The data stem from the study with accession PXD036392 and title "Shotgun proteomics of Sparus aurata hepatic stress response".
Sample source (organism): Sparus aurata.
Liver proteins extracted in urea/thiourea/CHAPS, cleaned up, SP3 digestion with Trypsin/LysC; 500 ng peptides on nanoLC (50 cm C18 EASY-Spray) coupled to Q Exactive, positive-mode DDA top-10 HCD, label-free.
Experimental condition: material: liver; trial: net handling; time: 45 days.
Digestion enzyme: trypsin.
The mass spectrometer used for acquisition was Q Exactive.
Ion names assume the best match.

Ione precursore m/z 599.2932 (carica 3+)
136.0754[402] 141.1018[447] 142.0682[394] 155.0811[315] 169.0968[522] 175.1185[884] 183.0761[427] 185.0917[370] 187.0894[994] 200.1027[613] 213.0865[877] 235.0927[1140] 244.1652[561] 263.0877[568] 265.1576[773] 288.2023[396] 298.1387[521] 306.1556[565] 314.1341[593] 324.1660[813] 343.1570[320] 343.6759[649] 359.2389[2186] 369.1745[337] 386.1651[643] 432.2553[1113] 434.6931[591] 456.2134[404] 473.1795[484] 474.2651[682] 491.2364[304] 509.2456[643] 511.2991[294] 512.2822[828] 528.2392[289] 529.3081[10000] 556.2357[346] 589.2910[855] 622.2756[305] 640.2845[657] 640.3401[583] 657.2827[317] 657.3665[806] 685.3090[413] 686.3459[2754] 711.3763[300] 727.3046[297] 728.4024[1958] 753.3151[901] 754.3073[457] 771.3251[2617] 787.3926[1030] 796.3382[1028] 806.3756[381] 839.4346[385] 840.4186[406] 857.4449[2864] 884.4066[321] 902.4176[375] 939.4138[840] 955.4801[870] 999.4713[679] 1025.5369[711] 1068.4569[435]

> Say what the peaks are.
m/z 141.1018: internal-PA-28
m/z 155.0811: internal-PG
m/z 169.0968: internal-PA
m/z 175.1185: y1
m/z 200.1027: internal-AQ
m/z 235.0927: a2
m/z 263.0877: b2
m/z 265.1576: y5^2
m/z 298.1387: internal-PAE
m/z 369.1745: internal-PAEA
m/z 386.1651: b7^2
m/z 432.2553: y4
m/z 434.6931: b8^2
m/z 511.2991: y5-18
m/z 512.2822: y5-17
m/z 528.2392: a5
m/z 529.3081: y5
m/z 556.2357: b5
m/z 640.3401: y6-17
m/z 657.2827: b6
m/z 657.3665: y6
m/z 711.3763: y7-17
m/z 728.4024: y7
m/z 753.3151: b7-18
m/z 771.3251: b7
m/z 839.4346: y8-18
m/z 840.4186: y8-17
m/z 857.4449: y8
m/z 939.4138: b9
m/z 1025.5369: y10
m/z 1068.4569: b10

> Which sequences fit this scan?
MMVGHTNPAEAQPGTVR
Estimated probability: 99%
Could also be: nothing close
Probably co-isolated: VSHPSC(cam)QPDTPDDLRA [z=3] - b3 324.1660, y3 359.2389, y4 474.2651, y5 589.2910, y6 686.3459, y7 787.3926, b7 796.3382, y8 902.4176, y9 999.4713